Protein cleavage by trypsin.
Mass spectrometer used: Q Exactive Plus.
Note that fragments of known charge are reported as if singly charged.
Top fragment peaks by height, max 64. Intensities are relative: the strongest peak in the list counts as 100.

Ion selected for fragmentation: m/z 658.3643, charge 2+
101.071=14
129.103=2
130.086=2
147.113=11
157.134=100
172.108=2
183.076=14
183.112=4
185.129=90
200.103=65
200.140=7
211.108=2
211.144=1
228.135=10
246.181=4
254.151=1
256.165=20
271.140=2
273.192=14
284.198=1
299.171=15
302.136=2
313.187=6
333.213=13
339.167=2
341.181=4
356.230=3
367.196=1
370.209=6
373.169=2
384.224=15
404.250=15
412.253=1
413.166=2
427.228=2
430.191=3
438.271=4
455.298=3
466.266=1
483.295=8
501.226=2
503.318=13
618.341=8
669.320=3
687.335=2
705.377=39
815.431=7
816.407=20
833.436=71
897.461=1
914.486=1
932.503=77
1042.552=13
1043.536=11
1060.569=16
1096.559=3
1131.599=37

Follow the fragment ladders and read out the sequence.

Precursor: m/z 658.3643; charge: 2+; neutral mass: 1314.714 Da.

The y-ion series, read from the C-terminus, with a start of 19.018 (water plus a proton):
y1 147.113: +128.095 = K
y2 246.181: +99.068 = V
y3 333.213: +87.032 = S
y4 404.250: +71.037 = A
y5 503.318: +99.068 = V
y6 618.341: +115.023 = D
y7 705.377: +87.036 = S
y8 833.436: +128.059 = Q
y9 932.503: +99.067 = V
y10 1060.569: +128.066 = Q
y11 1131.599: +71.030 = A
From the final y ion to the full peptide (MH+): 184.12 = a mass that would fit A + L/I

Series: b; read from: N-terminus; start: a proton (1.007):
b2 185.129: +184.122 = a mass that would fit A + L/I
b3 256.165: +71.036 = A
b4 384.224: +128.059 = Q
b5 483.295: +99.071 = V

Putting the steps together: [184.122]AQVQSDVASVK. This is not a full sequence.

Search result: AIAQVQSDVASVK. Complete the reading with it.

Gap 184.122 -> AI (184.121)
The whole peptide comes to 1314.714 Da, against 1314.714 measured.

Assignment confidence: 99%
Ions assigned:
mz,ion
147.113,y1
246.181,y2
333.213,y3
404.250,y4
503.318,y5
618.341,y6
705.377,y7
833.436,y8
932.503,y9
1060.569,y10
1131.599,y11
185.129,b2
256.165,b3
384.224,b4
483.295,b5
129.103,y1-H2O
130.086,y1-NH3
815.431,y8-H2O
816.407,y8-NH3
914.486,y9-H2O
1042.552,y10-H2O
1043.536,y10-NH3
367.196,b4-NH3
466.266,b5-NH3
157.134,a2
356.230,a4
455.298,a5
172.108,int AQ-CO
200.103,int AQ
200.140,int QV-CO
228.135,int QV
299.171,int AQV
302.136,int SDV
313.187,int IAQ
373.169,int SDVA
412.253,int IAQV
427.228,int AQVQ
430.191,int VQSD
101.071,immonium Q